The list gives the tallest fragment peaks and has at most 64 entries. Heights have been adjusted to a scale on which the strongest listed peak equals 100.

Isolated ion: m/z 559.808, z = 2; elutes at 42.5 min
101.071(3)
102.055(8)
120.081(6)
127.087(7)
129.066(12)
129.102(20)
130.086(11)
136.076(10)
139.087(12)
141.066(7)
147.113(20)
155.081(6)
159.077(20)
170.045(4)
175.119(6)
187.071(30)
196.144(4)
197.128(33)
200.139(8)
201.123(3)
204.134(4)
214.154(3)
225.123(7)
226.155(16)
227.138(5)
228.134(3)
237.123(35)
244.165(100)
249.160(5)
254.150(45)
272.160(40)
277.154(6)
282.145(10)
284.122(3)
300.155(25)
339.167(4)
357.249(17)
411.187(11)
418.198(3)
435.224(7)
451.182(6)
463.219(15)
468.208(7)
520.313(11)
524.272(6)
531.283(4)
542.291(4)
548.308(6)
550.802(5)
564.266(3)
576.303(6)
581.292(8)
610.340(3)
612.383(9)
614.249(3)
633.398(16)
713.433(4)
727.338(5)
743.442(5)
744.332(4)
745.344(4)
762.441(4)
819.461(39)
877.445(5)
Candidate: E[+57.0215]IGELYLPK
Chance of being right: 0.50
Also possible: [+57.0215]-EIGELYLPK - 0.40
From protein: Alpha-1-antichymotrypsin (SERPINA3, P01011) | Location: 307-315 | Protein's organism: Homo sapiens | Observed mass: 1117.601 Da
Peak annotations under the best match: 147.11 y1 +K, 244.17 y2 +P, 357.25 y3 +L, 520.31 y4 +Y, 633.40 y5 +L, 762.44 y6 +E, 819.46 y7 +G, 300.16 b2 +E[+57.0215]I, 129.10 y1-18, 130.09 y1-17, 226.16 y2-18, 227.14 y2-17, 282.15 b2-18, 339.17 b3-18, 468.21 b4-18, 581.29 b5-18, 159.08 a1, 272.16 a2, 550.80 p-18^2, 187.07 internal GE, 249.16 internal LY-28, 277.15 internal LY, 463.22 internal GELY, 102.06 immonium E, 136.08 immonium Y

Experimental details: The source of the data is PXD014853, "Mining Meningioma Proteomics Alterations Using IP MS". Species of origin: Homo sapiens. Experimental condition: material: brain tumor tissue lysate; treatment: immunoprecipitation with anti-ANXA2 antibody; extract: ANXA2 immunoprecipitate, SDS-PAGE separated. Enzyme used for proteolysis: trypsin. Tandem mass spectra were obtained on Q Exactive by means of HCD fragmentation.